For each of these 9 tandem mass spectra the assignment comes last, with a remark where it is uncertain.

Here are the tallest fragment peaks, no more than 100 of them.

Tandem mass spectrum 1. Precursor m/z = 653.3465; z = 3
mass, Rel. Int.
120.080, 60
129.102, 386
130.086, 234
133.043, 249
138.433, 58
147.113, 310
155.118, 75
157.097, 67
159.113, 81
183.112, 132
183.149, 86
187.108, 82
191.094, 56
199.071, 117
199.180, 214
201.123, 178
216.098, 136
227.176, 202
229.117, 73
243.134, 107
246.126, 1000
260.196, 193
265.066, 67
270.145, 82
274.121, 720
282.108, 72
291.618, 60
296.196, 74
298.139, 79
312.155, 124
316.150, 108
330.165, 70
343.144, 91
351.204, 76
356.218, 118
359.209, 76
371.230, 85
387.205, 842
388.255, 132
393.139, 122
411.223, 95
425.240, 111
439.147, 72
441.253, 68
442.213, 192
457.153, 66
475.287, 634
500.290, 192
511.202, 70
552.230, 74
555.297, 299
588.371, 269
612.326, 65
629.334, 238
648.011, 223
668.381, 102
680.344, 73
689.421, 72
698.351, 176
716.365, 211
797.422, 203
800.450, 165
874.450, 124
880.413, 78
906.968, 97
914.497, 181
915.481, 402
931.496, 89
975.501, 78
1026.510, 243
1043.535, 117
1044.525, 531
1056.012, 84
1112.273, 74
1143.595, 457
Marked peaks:
147.11  y1 +K
260.20  y2 +I
388.26  y3 +Q
475.29  y4 +S
588.37  y5 +I
689.42  y6 +T
915.48  y8 +N(-nh3)E
1044.53  y9 +E
1143.60  y10 +V
274.12  b2 +C(cam)L
387.21  b3 +L
500.29  b4 +L
629.33  b5 +E
716.37  b6 +S
914.50  b8 +VV
1043.54  b9 +E
129.10  y1-H2O
130.09  y1-NH3
371.23  y3-NH3
800.45  y7-H2O
1026.51  y9-H2O
698.35  b6-H2O
797.42  b7-H2O
133.04  a1
246.13  a2
359.21  a3
159.11  internal SV-CO
183.11  internal IS-H2O
187.11  internal SV
199.18  internal LL-CO
201.12  internal IS
216.10  internal SQ
227.18  internal LL
229.12  internal VE
243.13  internal LE
298.14  internal ESV-H2O
312.16  internal LES-H2O
316.15  internal ESV
330.17  internal LES
356.22  internal LLE
457.15  internal EN(-nh3)ET
Assignment: C(cam)LLLESVVEN(-nh3)ETISQIK (confidence 0.75)
Observed mass: 1957.018 Da

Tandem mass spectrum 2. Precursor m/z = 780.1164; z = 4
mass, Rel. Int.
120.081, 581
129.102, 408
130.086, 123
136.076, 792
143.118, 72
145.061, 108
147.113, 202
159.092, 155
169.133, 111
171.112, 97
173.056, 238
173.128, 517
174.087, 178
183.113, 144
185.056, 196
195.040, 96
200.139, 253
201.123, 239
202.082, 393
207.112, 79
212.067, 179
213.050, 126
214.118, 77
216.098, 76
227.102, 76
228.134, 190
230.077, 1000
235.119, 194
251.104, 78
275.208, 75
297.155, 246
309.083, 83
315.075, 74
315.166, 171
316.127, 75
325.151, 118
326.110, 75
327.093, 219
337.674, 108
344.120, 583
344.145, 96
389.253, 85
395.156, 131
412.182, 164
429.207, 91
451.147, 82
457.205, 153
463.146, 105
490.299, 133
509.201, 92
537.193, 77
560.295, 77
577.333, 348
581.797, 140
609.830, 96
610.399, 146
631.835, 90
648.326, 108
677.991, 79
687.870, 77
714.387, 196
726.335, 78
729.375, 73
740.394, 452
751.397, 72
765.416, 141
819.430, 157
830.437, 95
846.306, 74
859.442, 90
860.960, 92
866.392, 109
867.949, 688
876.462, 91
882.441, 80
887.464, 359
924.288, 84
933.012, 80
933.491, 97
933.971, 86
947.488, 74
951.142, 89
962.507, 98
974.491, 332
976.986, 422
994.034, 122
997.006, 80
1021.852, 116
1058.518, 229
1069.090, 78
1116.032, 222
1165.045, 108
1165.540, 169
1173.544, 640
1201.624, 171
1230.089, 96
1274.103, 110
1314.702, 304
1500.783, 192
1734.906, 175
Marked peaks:
147.11  y1 +K
275.21  y2 +K
389.25  y3 +N
490.30  y4 +T
577.33  y5 +S
740.39  y6 +Y
887.46  y7 +F
974.49  y8 +S
1201.62  y10 +NL
1314.70  y11 +I
1500.78  y12 +W
819.43  y13++ +H
1734.91  y14 +P
867.95  y14++
976.99  y16++ +SM
1058.52  y17++ +Y
1116.03  y18++ +D
1173.54  y19++ +D
1230.09  y20++ +I
230.08  b2 +DN
344.12  b3 +N
457.21  b4 +L
129.10  y1-H2O
130.09  y1-NH3
859.44  y14-NH3++
1165.05  y19-NH3++
212.07  b2-H2O
213.05  b2-NH3
326.11  b3-H2O
327.09  b3-NH3
202.08  a2
316.13  a3
429.21  a4
173.13  internal SI-CO
183.11  internal SI-H2O
200.14  internal NL-CO
201.12  internal SI
216.10  internal TN
228.13  internal NL
235.12  internal PH
251.10  internal YS
297.16  internal LNS-H2O
315.17  internal LNS
344.15  internal IDD
648.33  internal PHWIN
120.08  immonium F
136.08  immonium Y
159.09  immonium W
1165.54  y19-NH3++ isotope
Assignment: DNNLNSIDDYSMPHWINLSFYSTNKK selected as M+1 (confidence 0.95)
Bonds covered: 21 of 25; Protein's organism: Trichoplusia ni; Observed mass: 3116.436 Da (M+1 peak)

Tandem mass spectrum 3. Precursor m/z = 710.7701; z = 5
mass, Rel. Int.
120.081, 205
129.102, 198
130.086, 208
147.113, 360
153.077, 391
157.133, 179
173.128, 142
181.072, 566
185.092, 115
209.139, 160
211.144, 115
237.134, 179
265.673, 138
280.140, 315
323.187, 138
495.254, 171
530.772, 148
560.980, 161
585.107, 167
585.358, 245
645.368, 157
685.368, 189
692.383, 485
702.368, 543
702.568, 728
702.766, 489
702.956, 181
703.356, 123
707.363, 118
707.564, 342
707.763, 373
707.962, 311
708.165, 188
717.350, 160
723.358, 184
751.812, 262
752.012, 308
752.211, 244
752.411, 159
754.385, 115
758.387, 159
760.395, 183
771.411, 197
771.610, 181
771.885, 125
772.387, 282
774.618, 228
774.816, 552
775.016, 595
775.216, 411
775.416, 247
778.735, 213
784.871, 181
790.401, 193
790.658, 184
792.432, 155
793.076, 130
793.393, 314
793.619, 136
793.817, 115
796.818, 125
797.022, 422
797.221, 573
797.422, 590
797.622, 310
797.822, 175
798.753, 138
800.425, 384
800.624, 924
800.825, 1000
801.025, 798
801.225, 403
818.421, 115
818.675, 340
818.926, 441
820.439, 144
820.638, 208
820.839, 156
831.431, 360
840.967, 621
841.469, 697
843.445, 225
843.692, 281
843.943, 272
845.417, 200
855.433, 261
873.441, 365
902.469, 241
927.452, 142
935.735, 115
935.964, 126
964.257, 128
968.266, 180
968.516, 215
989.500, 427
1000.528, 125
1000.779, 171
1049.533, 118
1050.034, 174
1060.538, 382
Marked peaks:
147.11  y1 +K
265.67  y4++ +RQV
645.37  y5 +D
323.19  y5++
760.40  y6 +D
831.43  y7 +A
902.47  y8 +A
989.50  y9 +S
495.25  y9++
1060.54  y10 +A
530.77  y10++
692.38  y13++ +PLI
840.97  y16++ +PSL
560.98  y16+++
181.07  b1 +(carb)-H
280.14  b2 +V
793.08  b21+++
129.10  y1-H2O
130.09  y1-NH3
784.87  b14-NH3++
153.08  a1
707.36  prec-NH3^5
120.08  immonium F
707.56  prec-NH3^5 isotope
707.76  prec-NH3^5 2nd isotope
707.96  prec-NH3^5 3rd isotope
841.47  y16++ isotope
Assignment: (carb)-HVLEGHDRGVNWAAFHPSLPLIASAADDRQVK (confidence 0.35)
Observed mass: 3548.814 Da

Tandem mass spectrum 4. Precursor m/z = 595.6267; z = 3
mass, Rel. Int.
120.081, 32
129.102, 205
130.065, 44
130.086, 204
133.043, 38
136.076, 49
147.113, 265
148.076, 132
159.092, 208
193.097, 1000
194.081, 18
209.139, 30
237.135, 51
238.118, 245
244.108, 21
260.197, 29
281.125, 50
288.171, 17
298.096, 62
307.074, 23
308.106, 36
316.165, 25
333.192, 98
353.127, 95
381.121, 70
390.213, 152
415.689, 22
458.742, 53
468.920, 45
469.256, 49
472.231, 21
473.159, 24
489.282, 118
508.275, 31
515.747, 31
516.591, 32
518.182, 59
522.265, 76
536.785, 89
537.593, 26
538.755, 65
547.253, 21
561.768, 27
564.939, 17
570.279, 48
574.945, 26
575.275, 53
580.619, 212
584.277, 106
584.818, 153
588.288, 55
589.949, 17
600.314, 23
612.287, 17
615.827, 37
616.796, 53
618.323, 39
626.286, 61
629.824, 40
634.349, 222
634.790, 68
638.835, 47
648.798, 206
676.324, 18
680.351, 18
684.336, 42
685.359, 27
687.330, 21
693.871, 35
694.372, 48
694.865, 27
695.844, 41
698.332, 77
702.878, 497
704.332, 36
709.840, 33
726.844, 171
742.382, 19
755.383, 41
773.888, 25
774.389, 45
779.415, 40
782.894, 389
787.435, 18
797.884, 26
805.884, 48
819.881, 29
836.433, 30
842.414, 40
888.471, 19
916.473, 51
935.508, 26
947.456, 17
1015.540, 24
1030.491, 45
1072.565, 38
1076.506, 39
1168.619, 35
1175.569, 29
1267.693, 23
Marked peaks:
147.11  y1 +K
333.19  y2 +W
390.21  y3 +G
489.28  y4 +V
618.32  y5 +E
755.38  y6 +H
842.41  y7 +S
1168.62  y10 +GRL
584.82  y10++
1267.69  y11 +V
634.35  y11++
702.88  y12++ +H
468.92  y12+++
782.89  y13++ +C(cam)
522.27  y13+++
381.12  b2 +(cam)-YC(cam)
518.18  b3 +H
415.69  b6++ +VGR
472.23  b7++ +L
1030.49  b8 +S
515.75  b8++
584.28  b9++ +H
648.80  b10++ +E
698.33  b11++ +V
726.84  b12++ +G
819.88  b13++ +W
129.10  y1-H2O
130.09  y1-NH3
316.17  y2-NH3
600.31  y5-H2O
693.87  y12-H2O++
694.37  y12-NH3++
773.89  y13-H2O++
575.28  b9-H2O++
193.10  a1
353.13  a2
589.95  prec-NH3+++
209.14  internal HV-CO
237.14  internal HV
244.11  internal GW
298.10  internal C(cam)H
133.04  immonium C(cam)
136.08  immonium Y
159.09  immonium W
469.26  y12+++ isotope
774.39  y13-H2O++ isotope
Assignment: (cam)-YC(cam)HVGRLSHEVGWK (confidence 0.85)
Bonds covered: 12 of 13; Protein's organism: Trichoplusia ni; Observed mass: 1783.858 Da

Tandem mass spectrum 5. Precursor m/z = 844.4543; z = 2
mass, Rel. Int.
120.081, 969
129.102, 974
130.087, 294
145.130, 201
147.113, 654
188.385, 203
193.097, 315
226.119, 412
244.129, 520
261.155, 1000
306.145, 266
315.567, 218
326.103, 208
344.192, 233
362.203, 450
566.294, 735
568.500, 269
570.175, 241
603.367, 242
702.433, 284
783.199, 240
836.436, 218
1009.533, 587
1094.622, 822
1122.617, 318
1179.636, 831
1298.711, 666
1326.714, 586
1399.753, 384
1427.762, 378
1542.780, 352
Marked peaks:
147.11  y1 +K
261.16  y2 +N
362.20  y3 +T
566.29  y5 +GF
603.37  b5
702.43  b6 +V
1009.53  b8 +FC(cam)
1122.62  b9 +I
1179.64  b10 +G
1326.71  b11 +F
1427.76  b12 +T
129.10  y1-H2O
130.09  y1-NH3
244.13  y2-NH3
344.19  y3-H2O
193.10  a2
1094.62  a9
1298.71  a11
1399.75  a12
306.15  internal GFT
120.08  immonium F
Assignment: GYLLRVFC(cam)IGFTNK (confidence 0.99)
Bonds covered: 8 of 13; Protein's organism: Trichoplusia ni; Observed mass: 1686.894 Da; Cleavage: one end was not made by the enzyme

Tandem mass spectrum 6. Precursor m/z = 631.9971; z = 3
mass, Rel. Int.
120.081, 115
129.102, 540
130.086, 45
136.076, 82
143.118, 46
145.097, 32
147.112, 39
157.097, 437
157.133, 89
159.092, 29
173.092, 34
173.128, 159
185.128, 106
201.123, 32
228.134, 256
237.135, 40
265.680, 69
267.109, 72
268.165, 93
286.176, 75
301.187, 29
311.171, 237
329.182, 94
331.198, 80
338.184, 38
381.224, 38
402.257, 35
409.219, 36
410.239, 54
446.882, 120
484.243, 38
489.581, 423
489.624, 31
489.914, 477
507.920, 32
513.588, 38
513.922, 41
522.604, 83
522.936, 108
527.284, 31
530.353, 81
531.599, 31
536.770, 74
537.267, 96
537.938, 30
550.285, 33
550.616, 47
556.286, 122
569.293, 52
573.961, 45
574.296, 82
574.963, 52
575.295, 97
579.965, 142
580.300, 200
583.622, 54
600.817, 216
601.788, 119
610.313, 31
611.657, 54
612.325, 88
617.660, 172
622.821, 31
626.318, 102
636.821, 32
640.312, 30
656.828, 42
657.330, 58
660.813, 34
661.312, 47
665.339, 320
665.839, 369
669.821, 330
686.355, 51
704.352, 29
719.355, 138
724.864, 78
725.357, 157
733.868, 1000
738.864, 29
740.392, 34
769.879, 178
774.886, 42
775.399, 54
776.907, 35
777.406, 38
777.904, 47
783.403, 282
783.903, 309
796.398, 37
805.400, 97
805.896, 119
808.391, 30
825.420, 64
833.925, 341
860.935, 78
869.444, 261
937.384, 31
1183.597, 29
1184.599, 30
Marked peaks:
147.11  y1 +K
530.35  y4 +RAR
265.68  y4++
527.28  y8++
600.82  y9++ +F
665.34  y10++ +E
733.87  y11++ +H
783.40  y12++ +V
522.60  y12+++
833.93  y13++ +T
556.29  y13+++
869.44  y14++ +A
579.97  y14+++
157.10  b1 +(carb)-L
228.13  b2 +A
329.18  b3 +T
130.09  y1-NH3
1183.60  y9-NH3
656.83  y10-NH3++
724.86  y11-H2O++
725.36  y11-NH3++
774.89  y12-NH3++
825.42  y13-NH3++
860.94  y14-NH3++
311.17  b3-H2O
410.24  b4-H2O
129.10  a1
301.19  a3
626.32  prec-NH3+++
145.10  internal AT-CO
173.09  internal AT
173.13  internal TV-CO
201.12  internal TV
237.14  internal VH
267.11  internal HE
338.18  internal TVH
409.22  internal ATVH
120.08  immonium F
522.94  y12+++ isotope
580.30  y14+++ isotope
657.33  y10-NH3++ isotope
665.84  y10++ isotope
783.90  y12++ isotope
1184.60  y9-NH3 isotope
Assignment: (carb)-LATVHEFNFFDRARK (confidence 0.90)
Bonds covered: 9 of 14; Observed mass: 1892.969 Da

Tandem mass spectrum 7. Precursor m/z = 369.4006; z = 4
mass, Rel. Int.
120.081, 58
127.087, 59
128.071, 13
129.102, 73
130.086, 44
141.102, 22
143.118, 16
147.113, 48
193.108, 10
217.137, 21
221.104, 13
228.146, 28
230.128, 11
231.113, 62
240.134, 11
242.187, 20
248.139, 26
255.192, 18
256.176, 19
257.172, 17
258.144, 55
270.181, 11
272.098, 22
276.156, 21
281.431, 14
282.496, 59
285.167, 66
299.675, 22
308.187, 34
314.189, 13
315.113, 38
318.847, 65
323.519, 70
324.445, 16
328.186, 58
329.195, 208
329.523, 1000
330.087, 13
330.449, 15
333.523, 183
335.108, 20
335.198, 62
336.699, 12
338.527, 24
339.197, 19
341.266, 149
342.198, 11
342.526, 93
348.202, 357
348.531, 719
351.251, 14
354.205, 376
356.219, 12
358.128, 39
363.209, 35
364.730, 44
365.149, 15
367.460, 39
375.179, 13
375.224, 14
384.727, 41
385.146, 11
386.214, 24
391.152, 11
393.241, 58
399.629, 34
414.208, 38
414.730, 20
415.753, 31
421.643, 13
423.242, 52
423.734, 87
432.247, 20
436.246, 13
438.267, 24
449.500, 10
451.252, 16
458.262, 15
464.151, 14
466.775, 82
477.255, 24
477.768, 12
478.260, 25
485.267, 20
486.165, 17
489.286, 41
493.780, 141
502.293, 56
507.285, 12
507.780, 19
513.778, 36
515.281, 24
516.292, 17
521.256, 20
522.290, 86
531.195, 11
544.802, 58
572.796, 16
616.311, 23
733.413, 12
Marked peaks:
147.11  y1 +K
276.16  y2 +E
375.22  y3 +V
531.20  y8++
228.15  b2 +RA
285.17  b3 +G
414.21  b4 +E
421.64  b7++ +C(cam)TE(ca)
486.17  b8++ +E
129.10  y1-H2O
130.09  y1-NH3
258.14  y2-H2O
257.17  a3
386.21  a4
Assignment: RAGEC(cam)TEEEVEK and a calcium ion in place of two protons (+37.947 Da), position not fixed by the fragments (confidence 0.40)
Observed mass: 1473.573 Da

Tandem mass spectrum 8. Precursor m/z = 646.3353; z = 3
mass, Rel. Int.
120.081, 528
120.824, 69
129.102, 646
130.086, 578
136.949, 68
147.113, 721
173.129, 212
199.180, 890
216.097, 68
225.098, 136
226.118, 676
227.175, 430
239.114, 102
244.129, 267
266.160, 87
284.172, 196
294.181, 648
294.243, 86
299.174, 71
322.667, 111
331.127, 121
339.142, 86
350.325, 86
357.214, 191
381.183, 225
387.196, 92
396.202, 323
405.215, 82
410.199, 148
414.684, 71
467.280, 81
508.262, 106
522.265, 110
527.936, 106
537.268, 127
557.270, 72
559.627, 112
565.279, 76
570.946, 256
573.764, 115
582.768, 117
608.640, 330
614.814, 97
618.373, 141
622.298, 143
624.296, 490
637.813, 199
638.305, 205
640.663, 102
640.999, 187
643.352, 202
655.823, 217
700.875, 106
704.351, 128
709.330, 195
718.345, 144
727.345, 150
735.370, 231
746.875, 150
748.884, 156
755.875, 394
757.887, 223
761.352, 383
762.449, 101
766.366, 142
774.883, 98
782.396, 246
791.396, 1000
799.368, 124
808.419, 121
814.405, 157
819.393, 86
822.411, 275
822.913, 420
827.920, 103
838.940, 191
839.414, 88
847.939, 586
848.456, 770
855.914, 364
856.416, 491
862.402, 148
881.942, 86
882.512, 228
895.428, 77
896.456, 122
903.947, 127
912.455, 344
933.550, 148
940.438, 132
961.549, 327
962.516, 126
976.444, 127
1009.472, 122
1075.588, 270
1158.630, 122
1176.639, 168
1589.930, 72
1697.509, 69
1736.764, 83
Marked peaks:
147.11  y1 +K
294.18  y2 +F
537.27  y4 +NE
624.30  y5 +S
761.35  y6 +H
381.18  y6++
862.40  y7 +T
976.44  y8 +N
637.81  y12++
799.37  y14++ +EH(cam)
855.91  y15++ +L
570.95  y15+++
912.46  y16++ +L
608.64  y16+++
227.18  b2 +IL
848.46  b8
961.55  b9 +I
1075.59  b10 +N
1176.64  b11 +T
700.88  b13++ +HS
757.89  b14++ +N
822.41  b15++ +E
129.10  y1-H2O
130.09  y1-NH3
405.22  y3-H2O
903.95  y16-NH3++
1158.63  b11-H2O
748.88  b14-H2O++
199.18  a2
933.55  a9
640.66  prec-NH3+++
216.10  internal NT
225.10  internal HS
239.11  internal TH
299.17  internal GAGI
331.13  internal SNE
339.14  internal HSN
120.08  immonium F
641.00  prec-NH3+++ isotope
822.91  b15++ isotope
856.42  y15++ isotope
Assignment: ILLEH(cam)GAGINTHSNEFK (confidence 0.60) / ILLE(cam)HGAGINTHSNEFK (confidence 0.15)
Observed mass: 1935.984 Da

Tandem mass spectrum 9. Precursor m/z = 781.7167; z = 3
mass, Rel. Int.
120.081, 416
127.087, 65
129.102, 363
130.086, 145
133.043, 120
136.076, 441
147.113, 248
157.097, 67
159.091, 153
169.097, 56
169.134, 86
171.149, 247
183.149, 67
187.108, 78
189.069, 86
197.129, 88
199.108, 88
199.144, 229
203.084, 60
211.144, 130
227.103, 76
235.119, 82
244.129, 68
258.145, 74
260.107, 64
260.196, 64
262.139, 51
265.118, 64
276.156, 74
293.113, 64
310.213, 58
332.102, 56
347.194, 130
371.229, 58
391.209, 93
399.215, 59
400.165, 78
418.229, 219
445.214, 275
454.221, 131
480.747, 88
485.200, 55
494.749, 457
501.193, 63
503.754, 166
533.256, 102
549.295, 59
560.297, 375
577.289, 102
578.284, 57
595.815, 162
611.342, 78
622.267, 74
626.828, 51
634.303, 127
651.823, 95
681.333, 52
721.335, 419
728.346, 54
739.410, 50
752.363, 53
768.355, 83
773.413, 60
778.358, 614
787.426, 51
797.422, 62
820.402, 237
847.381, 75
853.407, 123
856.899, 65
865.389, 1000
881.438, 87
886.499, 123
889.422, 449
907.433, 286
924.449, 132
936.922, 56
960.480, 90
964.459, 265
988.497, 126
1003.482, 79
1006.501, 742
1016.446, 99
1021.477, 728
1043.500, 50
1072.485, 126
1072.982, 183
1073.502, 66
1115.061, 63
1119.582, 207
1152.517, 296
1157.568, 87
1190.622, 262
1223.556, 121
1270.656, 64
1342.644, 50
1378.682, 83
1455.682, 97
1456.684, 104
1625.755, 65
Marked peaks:
147.11  y1 +K
276.16  y2 +E
347.19  y3 +A
418.23  y4 +A
533.26  y5 +D
634.30  y6 +T
778.36  y8 +GS
865.39  y9 +S
964.46  y10 +V
1021.48  y11 +G
1152.52  y12 +M
1223.56  y13 +A
622.27  b5
721.34  b6 +V
820.40  b7 +V
907.43  b8 +S
454.22  b8++
1006.50  b9 +V
503.75  b9++
1119.58  b10 +L
560.30  b10++
1190.62  b11 +A
595.82  b11++
1378.68  b13 +MG
129.10  y1-H2O
130.09  y1-NH3
258.15  y2-H2O
847.38  y9-H2O
889.42  b8-H2O
445.21  b8-H2O++
988.50  b9-H2O
494.75  b9-H2O++
681.33  b13-NH3++
157.10  internal GV
169.10  internal VS-H2O
171.15  internal VV-CO
187.11  internal VS
189.07  internal MG
199.14  internal VV
203.08  internal AM
244.13  internal GVS
260.11  internal AMG
371.23  internal SVLA
120.08  immonium F
133.04  immonium C(cam)
Assignment: KFC(cam)ADVVSVLAMGVSGSTDAAEK selected as M+1 (confidence 0.99)
Bonds covered: 17 of 22; Protein's organism: Trichoplusia ni; Observed mass: 2342.128 Da (M+1 peak)

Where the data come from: Source species: Trichoplusia ni. The sample: strain: High Five cells; material: purified recombinant human UBR4/KCMF1/CALM1 complex with copurified insect proteins; extract: HisTrap affinity and size-exclusion purification. Proteolytic enzyme: trypsin. Measured on Orbitrap Exploris 480 (HCD).